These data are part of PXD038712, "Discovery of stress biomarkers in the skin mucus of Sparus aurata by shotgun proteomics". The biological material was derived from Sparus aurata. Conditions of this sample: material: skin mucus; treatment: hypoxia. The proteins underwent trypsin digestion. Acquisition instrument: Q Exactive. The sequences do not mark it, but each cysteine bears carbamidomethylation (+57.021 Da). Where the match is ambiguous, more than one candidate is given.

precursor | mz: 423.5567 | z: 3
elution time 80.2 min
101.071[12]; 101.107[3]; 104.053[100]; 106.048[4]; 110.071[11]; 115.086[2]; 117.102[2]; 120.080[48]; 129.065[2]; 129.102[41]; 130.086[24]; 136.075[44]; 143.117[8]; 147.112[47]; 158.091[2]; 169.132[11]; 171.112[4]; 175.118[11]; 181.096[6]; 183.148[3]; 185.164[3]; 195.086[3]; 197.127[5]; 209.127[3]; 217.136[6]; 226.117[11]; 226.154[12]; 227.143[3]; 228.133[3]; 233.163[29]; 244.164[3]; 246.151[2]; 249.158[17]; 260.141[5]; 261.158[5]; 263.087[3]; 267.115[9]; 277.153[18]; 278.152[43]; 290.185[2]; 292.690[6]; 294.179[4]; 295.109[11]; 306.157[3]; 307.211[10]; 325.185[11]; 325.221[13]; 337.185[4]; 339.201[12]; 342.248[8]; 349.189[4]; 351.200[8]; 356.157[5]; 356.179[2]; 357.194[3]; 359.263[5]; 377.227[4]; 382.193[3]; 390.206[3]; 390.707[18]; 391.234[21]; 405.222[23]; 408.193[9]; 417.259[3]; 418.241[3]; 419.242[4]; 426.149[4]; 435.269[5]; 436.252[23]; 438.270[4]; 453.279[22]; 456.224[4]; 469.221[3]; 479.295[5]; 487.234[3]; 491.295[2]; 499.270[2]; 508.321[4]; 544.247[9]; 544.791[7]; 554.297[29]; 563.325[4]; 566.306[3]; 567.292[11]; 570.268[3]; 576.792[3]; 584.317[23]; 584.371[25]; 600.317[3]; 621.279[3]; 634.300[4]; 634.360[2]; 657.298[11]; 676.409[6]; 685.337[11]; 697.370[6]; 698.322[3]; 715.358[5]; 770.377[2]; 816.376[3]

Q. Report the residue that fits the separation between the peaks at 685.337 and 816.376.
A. The spacing of 131.039 matches methionine (M), whose residue mass is 131.040.

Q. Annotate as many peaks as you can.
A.
y1 +K 147.112
y2 +M 278.152
y3 +L 391.234
y4 +Y 554.297
y5 +M 685.337
y6 +M 816.376
b2 +KP 226.154
b3 +V 325.221
b4 +Q 453.279
b4^2+ 227.143
b5 +M 584.317
b6 +M 715.358
y1-H2O 129.102
y1-NH3 130.086
y2-H2O 260.141
b2-NH3 209.127
b3-H2O 307.211
b4-H2O 435.269
b4-NH3 436.252
b5-H2O 566.306
b5-NH3 567.292
a1 101.107
internal PV-CO 169.132
internal PV 197.127
internal VQ 228.133
internal YL-CO 249.158
internal MM 263.087
internal MY-CO 267.115
internal YL 277.153
internal MY 295.109
internal PVQ 325.185
internal MYL 408.193
internal MMY 426.149
internal PVQM 456.224
Q immonium 101.071
M immonium 104.053
Y immonium 136.075

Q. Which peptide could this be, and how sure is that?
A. KPVQMMYLMK
Probability correct: 0.99

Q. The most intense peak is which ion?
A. You are looking at M immonium at m/z 104.053, which corresponds to the immonium ion of methionine.

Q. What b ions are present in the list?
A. b2, b3, b4, b5 and b6.

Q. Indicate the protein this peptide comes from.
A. Leukocyte elastase inhibitor (SERPINB1, A0A671VW89), residues 250 to 259.